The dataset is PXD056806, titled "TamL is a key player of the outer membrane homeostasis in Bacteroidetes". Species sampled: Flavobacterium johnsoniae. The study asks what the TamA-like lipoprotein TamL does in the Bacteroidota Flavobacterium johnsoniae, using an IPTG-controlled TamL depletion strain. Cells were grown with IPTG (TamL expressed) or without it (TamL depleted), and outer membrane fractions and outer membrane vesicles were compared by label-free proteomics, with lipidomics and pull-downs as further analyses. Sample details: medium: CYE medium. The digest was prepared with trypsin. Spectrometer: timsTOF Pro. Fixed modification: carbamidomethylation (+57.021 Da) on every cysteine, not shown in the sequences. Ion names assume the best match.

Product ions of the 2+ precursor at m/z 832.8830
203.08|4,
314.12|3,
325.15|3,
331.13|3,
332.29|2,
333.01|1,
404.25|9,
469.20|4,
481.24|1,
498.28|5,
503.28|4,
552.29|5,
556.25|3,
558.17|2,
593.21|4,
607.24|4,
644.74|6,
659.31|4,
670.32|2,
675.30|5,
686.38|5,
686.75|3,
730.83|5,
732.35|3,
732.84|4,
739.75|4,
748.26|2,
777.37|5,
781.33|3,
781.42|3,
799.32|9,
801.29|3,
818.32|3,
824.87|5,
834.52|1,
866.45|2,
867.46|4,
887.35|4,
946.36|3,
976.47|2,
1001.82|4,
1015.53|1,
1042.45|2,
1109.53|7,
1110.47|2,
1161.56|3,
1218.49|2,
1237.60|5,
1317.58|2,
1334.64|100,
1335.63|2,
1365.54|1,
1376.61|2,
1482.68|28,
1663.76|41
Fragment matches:
* 404.25 = y4
* 866.45 = y8
* 1109.53 = y10 +NE
* 1237.60 = y11 +Q
* 1334.64 = y12 +P
* 732.35 = y13++ +E
* 331.13 = b3 +SNE
* 799.32 = b7
* 659.31 = y12-NH3++
Peptide: SNEPQNESMMISAVK
Confidence in the match: 0.90
Mods: none
Mass error: -1.9 ppm
Intensity explained: 41%
Bond coverage: 6 of 14
Protein match: Hypothetical lipoprotein (Fjoh_0971, A5FLB3)
Residues: 20-34
Organism: Flavobacterium johnsoniae